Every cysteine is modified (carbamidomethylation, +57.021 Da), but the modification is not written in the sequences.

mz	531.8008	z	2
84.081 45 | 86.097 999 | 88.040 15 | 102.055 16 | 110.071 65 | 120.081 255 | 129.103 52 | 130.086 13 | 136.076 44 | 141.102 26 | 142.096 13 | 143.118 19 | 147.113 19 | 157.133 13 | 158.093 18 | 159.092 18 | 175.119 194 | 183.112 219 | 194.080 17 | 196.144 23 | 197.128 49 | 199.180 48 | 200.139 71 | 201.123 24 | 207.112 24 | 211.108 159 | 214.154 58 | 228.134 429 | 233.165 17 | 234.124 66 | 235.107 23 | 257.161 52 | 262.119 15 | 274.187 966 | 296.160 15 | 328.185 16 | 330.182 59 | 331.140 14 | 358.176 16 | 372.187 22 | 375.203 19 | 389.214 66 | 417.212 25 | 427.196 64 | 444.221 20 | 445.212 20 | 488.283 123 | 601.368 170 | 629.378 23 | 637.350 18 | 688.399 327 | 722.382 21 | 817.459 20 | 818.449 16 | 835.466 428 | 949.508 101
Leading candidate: LNFSIVDVR - 99%
Modified residues: none
Formula: C48H79N13O14
Calculated monoisotopic mass: 1061.5869 Da
Precursor error: +0.1 ppm
Bonds covered: 8 of 8
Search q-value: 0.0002
Observed mass: 1061.587 Da
Matched peaks: Imm-L/I (86.097), Imm-D (88.040), Imm-F (120.081), y1-NH3 (158.093), y1 (175.119), int. SI-H2O (183.112), a2 (200.139), int. SI (201.123), int. FS-CO (207.112), b2-NH3 (211.108), b2 (228.134), int. NF-CO (234.124), int. FS (235.107), y2-NH3 (257.161), int. NF (262.119), y2 (274.187), int. IVD (328.185), b3-NH3 (358.176), y3-NH3 (372.187), b3 (375.203), y3 (389.214), b4-H2O (444.221), b4-NH3 (445.212), y4 (488.283), y5 (601.368), y6 (688.399), y7-H2O (817.459), y7-NH3 (818.449), y7 (835.466), y8 (949.508)

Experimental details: The sample was prepared from Dreissena polymorpha. Hemolymph centrifuged into hemocytes (Tri-reagent extraction) and plasma (acetone precipitation); short SDS-PAGE migration, single band, trypsin digestion; nanoLC C18 90 min gradient, Q Exactive HF data-dependent Top20, spectral counting. Proteins were digested with trypsin. Mass spectrometer: Q Exactive HF.